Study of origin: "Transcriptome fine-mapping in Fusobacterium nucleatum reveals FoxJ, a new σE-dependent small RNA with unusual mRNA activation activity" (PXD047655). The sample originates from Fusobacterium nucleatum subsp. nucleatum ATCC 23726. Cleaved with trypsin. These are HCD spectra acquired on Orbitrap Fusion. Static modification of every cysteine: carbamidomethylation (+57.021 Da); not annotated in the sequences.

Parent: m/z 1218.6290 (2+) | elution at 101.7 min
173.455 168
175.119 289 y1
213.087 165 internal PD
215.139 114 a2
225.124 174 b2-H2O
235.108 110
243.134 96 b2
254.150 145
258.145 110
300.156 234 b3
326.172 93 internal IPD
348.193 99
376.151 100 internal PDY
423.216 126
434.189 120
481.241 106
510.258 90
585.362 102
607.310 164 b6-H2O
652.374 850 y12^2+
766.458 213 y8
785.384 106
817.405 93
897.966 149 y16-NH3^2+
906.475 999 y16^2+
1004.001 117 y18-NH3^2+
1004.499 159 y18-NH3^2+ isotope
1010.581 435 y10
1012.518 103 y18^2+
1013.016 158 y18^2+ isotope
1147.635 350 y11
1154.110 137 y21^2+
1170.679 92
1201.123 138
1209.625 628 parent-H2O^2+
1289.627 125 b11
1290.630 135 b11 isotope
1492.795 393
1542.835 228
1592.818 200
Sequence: ELGIPDYMVDRHPFPGPGLGIR - good
PTMs: none; Monoisotopic mass: 2435.2420 Da; Precursor error: +0.6 ppm; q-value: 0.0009; Protein's organism: Fusobacterium nucleatum; Precursor neutral mass: 2435.243 Da; Order taken from the database: P5-D6, Y7-D10, P13-F14, P15-I21